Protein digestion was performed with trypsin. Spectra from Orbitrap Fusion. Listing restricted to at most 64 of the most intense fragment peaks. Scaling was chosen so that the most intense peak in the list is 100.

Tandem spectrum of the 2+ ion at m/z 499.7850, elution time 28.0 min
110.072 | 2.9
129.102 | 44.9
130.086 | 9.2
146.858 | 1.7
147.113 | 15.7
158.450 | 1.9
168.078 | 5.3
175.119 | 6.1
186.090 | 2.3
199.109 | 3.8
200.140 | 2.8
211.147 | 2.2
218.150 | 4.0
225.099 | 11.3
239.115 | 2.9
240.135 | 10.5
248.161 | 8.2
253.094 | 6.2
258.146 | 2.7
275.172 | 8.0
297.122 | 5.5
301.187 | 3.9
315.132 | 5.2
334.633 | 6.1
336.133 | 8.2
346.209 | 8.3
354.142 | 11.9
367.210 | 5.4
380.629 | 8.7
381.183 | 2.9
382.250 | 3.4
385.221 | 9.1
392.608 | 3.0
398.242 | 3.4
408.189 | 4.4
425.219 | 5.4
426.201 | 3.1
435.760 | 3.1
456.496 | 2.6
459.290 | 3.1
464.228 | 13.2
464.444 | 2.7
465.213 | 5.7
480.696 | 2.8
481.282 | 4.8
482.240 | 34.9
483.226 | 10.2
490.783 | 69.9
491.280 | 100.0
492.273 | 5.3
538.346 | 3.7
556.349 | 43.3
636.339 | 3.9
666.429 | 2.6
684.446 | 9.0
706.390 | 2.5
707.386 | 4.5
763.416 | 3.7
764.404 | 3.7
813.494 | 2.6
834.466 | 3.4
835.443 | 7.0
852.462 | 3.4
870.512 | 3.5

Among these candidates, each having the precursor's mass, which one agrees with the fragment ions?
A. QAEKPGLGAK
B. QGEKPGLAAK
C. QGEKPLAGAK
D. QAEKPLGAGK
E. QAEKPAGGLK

Candidate C. Count the b and y ions that match: 6 for A, 11 for B, 13 for C, 5 for D and 4 for E.

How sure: 0.99
Fragment matches:
129.102,y1-H2O
130.086,y1-NH3
147.113,y1
168.078,b2-H2O
186.090,b2
200.140,y2-H2O
211.147,internal PL
218.150,y2
258.146,y3-NH3
275.172,y3
297.122,b3-H2O
315.132,b3
346.209,y4
398.242,y8-H2O++
425.219,b4-H2O
426.201,b4-NH3
435.760,y9++
459.290,y5
490.783,p-H2O++
491.280,p-NH3++
556.349,y6
636.339,b6-NH3
684.446,y7
706.390,b7-H2O
707.386,b7-NH3
763.416,b8-H2O
764.404,b8-NH3
813.494,y8
834.466,b9-H2O
835.443,b9-NH3
852.462,b9
870.512,y9